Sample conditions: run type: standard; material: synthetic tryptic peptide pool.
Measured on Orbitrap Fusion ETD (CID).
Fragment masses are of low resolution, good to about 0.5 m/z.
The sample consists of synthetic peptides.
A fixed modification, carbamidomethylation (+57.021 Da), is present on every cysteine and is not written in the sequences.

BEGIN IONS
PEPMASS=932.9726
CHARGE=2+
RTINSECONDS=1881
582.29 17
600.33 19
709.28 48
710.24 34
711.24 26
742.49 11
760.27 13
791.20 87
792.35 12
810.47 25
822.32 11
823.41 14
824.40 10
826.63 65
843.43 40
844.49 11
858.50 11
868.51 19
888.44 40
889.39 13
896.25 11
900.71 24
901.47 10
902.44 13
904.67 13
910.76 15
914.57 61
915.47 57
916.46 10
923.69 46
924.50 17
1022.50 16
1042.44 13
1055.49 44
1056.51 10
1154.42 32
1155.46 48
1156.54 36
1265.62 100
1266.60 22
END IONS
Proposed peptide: GAALASEPLPDPGTGTASPR [fairly confident, 90%]
PTMs: none
Molecular formula: C79H129N23O29
Calculated monoisotopic mass: 1863.9327 Da
Error: -1.1 ppm
Backbone bonds with an ion: 4 of 19
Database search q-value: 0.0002
Precursor neutral mass: 1863.931 Da
Order not shown by the fragments: A2-E7, P8-L9, P10-D11, P12-R20
Explained peaks:
  843.43 y9
  1055.49 y11
  1265.62 y13
  904.67 y19²⁺
  600.33 b7
  810.47 b9
  1022.50 b11
  582.29 b7-H2O
  923.69 precursor-H2O²⁺
  844.49 y9 iso1
  1056.51 y11 iso1
  1266.60 y13 iso1